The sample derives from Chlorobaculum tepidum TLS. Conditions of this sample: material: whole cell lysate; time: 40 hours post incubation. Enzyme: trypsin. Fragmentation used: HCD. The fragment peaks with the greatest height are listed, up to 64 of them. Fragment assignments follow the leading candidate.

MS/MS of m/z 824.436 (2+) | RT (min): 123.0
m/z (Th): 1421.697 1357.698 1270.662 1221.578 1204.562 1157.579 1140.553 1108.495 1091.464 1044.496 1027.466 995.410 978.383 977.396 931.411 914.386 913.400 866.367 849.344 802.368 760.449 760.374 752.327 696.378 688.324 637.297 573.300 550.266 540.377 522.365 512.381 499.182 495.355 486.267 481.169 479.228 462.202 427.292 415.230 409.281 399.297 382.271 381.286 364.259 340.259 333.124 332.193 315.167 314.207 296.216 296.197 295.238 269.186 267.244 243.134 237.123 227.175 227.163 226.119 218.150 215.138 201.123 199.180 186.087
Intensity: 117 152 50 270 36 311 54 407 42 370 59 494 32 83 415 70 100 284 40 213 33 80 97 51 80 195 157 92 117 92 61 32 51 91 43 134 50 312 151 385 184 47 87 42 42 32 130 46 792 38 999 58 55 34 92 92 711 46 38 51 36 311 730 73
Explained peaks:
296.197,b3-H2O+
314.207,b3+
199.180,a2+
227.175,b2+
995.410,y9+
931.411,y9-CH4SO+
1108.495,y10+
409.281,b4-H2O+
1044.496,y10-CH4SO+
427.292,b4+
201.123,y2-NH3+
1157.579,y11-CH4SO+
866.367,y8+
1221.578,y11+
802.368,y8-CH4SO+
637.297,y6+
399.297,a4+
573.300,y6-CH4SO+
1357.698,y13-CH4SO+
415.230,y4-CH4SO+
479.228,y4+
332.193,y3+
1421.697,y13+
540.377,b5+
752.327,y7+
550.266,y5+
522.365,b5-H2O+
243.134,int(IE)
486.267,y5-CH4SO+
977.396,y9-H2O+
688.324,y7-CH4SO+
186.087,int(NA)
512.381,a5+
218.150,y2+
462.202,y4-NH3+
1270.662,y12-CH4SO+
315.167,y3-NH3+
1091.464,y10-NH3+
340.259,int(ILI)
849.344,y8-NH3+
1204.562,y11-NH3+
215.138,int(IE-CO)
978.383,y9-NH3+
333.124,int(AM[Oxidation]N)
Candidate: ILSILIENDSAM[Oxidation]NAK
Posterior probability: 99%
Next best: none in contention
Modified residues: oxidation on M12
Molecular formula: C70H122N18O25S
Calculated mass: 1646.8549 Da
Explained intensity: 90%
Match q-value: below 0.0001
Source protein: Cysteine synthase/cystathionine beta-synthase family protein (CT1921, Q8KB68)
Taxon: Chlorobaculum tepidum